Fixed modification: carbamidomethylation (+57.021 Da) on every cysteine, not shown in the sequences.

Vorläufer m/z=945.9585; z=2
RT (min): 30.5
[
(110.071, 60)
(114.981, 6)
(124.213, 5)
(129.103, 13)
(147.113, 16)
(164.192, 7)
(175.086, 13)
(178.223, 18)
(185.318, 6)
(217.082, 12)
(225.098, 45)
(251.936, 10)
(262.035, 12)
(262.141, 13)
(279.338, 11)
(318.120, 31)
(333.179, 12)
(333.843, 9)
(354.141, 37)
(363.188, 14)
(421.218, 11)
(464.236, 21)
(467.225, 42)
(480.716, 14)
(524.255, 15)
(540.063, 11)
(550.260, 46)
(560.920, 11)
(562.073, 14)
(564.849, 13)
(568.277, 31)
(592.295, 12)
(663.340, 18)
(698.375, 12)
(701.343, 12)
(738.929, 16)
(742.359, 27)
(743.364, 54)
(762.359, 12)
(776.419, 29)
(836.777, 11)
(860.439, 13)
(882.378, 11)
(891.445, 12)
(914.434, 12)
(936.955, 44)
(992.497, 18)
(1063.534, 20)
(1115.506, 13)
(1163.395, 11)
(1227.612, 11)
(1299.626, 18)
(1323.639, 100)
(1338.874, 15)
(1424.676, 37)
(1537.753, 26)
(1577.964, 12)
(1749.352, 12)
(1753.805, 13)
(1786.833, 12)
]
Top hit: HSEITPYATDLAQTSEK
Probability correct: 0.99
Not ruled out: none found
Modifications: none | Formula: C81H127N21O31 | Calculated mass: 1889.9007 Da | Intensity explained: 57% | Cleavages seen: 13 of 16 | Residues whose order the peaks leave open: H1-S2, P6-Y7, S15-E16
Peak identities: 147.11 [y_1+ +K] | 363.19 [y_3+ +SE] | 464.24 [y_4+ +T] | 592.30 [y_5+ +Q] | 663.34 [y_6+ +A] | 776.42 [y_7+ +L] | 891.45 [y_8+ +D] | 992.50 [y_9+ +T] | 1063.53 [y_10+ +A] | 1323.64 [y_12+ +PY] | 1424.68 [y_13+ +T] | 1537.75 [y_14+ +I] | 225.10 [b_2+ +HS] | 354.14 [b_3+ +E] | 467.23 [b_4+ +I] | 568.28 [b_5+ +T] | 1115.51 [b_10+] | 1299.63 [b_12+ +LA] | 129.10 [y_1-H2O+] | 550.26 [b_5-H2O+] | 936.96 [parent-H2O++] | 217.08 [SE internal] | 110.07 [imm. H]

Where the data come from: Sample conditions: run type: standard. Ion dissociation was performed by HCD. Origin: chemical peptide synthesis.